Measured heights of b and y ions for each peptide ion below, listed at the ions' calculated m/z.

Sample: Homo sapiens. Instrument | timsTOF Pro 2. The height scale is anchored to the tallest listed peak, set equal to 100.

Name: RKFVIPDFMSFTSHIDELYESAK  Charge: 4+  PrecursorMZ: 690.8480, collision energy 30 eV
```text
322.716;100 (b5²⁺)
428.756;87 (b7²⁺)
531.340;18 (b4)
602.796;54 (y10²⁺)
611.326;16 (b10²⁺)
644.424;44 (b5)
646.312;33 (y11²⁺)
696.836;49 (y12²⁺)
952.940;18 (y16²⁺)
954.441;39 (y8)
1010.454;18 (y17²⁺)
1058.980;18 (y18²⁺)
1082.548;16 (b18²⁺)
1392.664;69 (y12)
```

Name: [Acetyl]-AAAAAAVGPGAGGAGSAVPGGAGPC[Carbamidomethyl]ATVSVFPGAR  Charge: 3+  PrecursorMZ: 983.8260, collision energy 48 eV
```text
256.129;10 (b3)
327.166;92 (b4)
398.203;100 (b5)
400.230;45 (y4)
469.241;15 (b6)
547.299;7 (y5)
568.309;35 (b7)
625.330;27 (b8)
631.322;15 (y12²⁺)
646.367;31 (y6)
733.399;17 (y7)
779.405;15 (b10)
800.899;28 (y17²⁺)
832.468;17 (y8)
850.442;7 (b11)
933.515;31 (y9)
1035.522;10 (b14)
1092.543;8 (b15)
1164.583;17 (y11)
1191.585;16 (y28²⁺)
1241.119;17 (y29²⁺)
1261.636;17 (y12)
1318.657;7 (y13)
1446.716;8 (y15)
1446.734;19 (b19)
1600.790;15 (y17)
1699.858;17 (y18)
```

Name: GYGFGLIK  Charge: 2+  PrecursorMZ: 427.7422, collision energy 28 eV
```text
260.197;30 (y2)
425.182;3 (b4)
430.302;16 (y4)
577.371;4 (y5)
634.392;100 (y6)
```

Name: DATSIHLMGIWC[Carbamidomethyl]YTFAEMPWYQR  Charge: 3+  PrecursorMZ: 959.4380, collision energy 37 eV
```text
440.710;100 (y6²⁺)
749.373;98 (y5)
774.852;27 (b13²⁺)
825.376;53 (b14²⁺)
826.355;28 (y12²⁺)
869.419;86 (b8)
880.413;59 (y6)
898.910;26 (b15²⁺)
934.429;70 (b16²⁺)
998.950;68 (b17²⁺)
1009.456;23 (y7)
1039.524;31 (b10)
1080.493;42 (y8)
1225.603;12 (b11)
1227.562;12 (y9)
1328.609;11 (y10)
1385.634;44 (b12)
```

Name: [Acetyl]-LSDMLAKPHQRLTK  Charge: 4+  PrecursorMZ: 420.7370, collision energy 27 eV
```text
358.161;71 (b3)
504.309;100 (y8²⁺)
539.828;92 (y9²⁺)
582.298;86 (b10²⁺)
645.404;47 (y5)
1078.648;47 (y9)
```

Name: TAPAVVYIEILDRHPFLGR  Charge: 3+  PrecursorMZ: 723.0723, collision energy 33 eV
```text
341.182;29 (b4)
441.756;27 (y7²⁺)
589.346;22 (y5)
612.354;32 (y10²⁺)
676.875;17 (y11²⁺)
702.382;7 (b7)
733.417;42 (y12²⁺)
814.949;49 (y13²⁺)
815.466;7 (b8)
864.483;44 (y14²⁺)
882.506;17 (y7)
914.017;31 (y15²⁺)
949.536;17 (y16²⁺)
998.062;100 (y17²⁺)
```